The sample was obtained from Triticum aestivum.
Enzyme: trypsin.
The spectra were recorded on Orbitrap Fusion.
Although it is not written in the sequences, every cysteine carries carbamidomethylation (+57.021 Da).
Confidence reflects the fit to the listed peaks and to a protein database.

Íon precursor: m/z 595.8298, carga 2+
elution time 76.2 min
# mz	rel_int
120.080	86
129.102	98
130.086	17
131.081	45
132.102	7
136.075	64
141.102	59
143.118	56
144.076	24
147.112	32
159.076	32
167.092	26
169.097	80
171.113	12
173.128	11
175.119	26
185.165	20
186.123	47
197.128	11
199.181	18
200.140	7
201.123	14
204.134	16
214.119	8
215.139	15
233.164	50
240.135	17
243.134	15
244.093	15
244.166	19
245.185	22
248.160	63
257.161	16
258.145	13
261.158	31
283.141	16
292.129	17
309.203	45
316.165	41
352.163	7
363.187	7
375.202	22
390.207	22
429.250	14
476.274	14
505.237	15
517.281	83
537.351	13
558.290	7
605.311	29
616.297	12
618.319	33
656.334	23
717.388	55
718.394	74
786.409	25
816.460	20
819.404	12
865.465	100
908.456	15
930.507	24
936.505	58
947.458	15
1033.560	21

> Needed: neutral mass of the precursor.
The neutral mass is 1189.645 Da, from (m/z − 1.00728) × 2.

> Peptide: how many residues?
Its length is 10 residues.

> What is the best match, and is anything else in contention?
#1 FLNVVIDNTR: 99%

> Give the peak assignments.
120.080,immonium F
717.388,y(6)
233.164,a(2)
618.319,y(5)
261.158,b(2)
175.119,y(1)
930.507,y(8)
375.202,b(3)
390.207,y(3)
816.460,y(7)
505.237,y(4)